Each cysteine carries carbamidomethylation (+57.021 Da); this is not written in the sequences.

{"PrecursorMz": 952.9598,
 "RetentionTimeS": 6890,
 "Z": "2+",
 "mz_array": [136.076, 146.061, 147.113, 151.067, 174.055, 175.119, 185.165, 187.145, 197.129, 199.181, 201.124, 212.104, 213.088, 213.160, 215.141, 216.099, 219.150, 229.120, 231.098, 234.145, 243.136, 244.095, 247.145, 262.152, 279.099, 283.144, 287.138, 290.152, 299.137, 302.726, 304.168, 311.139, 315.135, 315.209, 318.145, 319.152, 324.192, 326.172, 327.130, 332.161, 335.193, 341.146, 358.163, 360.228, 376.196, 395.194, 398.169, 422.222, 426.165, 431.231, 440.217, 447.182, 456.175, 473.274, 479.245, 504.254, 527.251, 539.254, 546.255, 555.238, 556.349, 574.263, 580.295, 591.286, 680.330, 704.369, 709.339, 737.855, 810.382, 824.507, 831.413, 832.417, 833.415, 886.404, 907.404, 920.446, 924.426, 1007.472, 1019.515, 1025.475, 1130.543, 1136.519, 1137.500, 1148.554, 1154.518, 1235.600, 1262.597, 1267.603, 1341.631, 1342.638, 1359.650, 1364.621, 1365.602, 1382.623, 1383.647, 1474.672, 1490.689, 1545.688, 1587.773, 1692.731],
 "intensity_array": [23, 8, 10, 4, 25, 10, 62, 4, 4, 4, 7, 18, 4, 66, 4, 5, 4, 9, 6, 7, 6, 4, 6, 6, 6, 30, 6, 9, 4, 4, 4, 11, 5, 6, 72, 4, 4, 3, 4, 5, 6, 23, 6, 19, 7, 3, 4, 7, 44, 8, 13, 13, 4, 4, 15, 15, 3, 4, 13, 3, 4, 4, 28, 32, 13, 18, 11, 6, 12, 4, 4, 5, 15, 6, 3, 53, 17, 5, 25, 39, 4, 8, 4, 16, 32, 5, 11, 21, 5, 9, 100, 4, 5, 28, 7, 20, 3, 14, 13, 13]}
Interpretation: LVFYDLETNTETGSTSK
Confidence: secure, 99%
Alternatives: none close
PTMs: none
Chemical formula: C83H129N19O32
Monoisotopic mass: 1903.9051 Da
Explained intensity: 38%
Bonds covered: 15 of 16
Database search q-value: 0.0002
Protein's organism: Caenorhabditis elegans
Neutral mass: 1903.905 Da
Stretches of unproven order: L1-V2
Explained peaks: immonium Y = 136.076, y1+ = 147.113, a2+ = 185.165, b2+ = 213.160, y2+ = 234.145, y3+ = 335.193, internal DLE = 358.163, b3+ = 360.228, y4+ = 422.222, internal FYD = 426.165, y5+ = 479.245, internal FYDL = 539.254, y6+ = 580.295, y7+ = 709.339, y8+ = 810.382, y9-NH3+ = 907.404, y9+ = 924.426, y10-H2O+ = 1007.472, y10+ = 1025.475, y11-H2O+ = 1136.519, y11-NH3+ = 1137.500, y11+ = 1154.518, y12+ = 1267.603, y13-H2O+ = 1364.621, y13-NH3+ = 1365.602, y13+ = 1382.623, y14+ = 1545.688

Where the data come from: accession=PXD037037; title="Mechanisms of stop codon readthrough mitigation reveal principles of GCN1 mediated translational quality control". Species listed for the study: Caenorhabditis elegans and Homo sapiens. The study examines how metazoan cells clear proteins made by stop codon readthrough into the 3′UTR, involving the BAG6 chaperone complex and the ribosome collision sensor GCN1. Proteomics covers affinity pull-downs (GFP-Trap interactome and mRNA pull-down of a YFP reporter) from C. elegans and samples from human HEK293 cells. Digest: trypsin. Instrument: Q Exactive HF (fragmentation by HCD).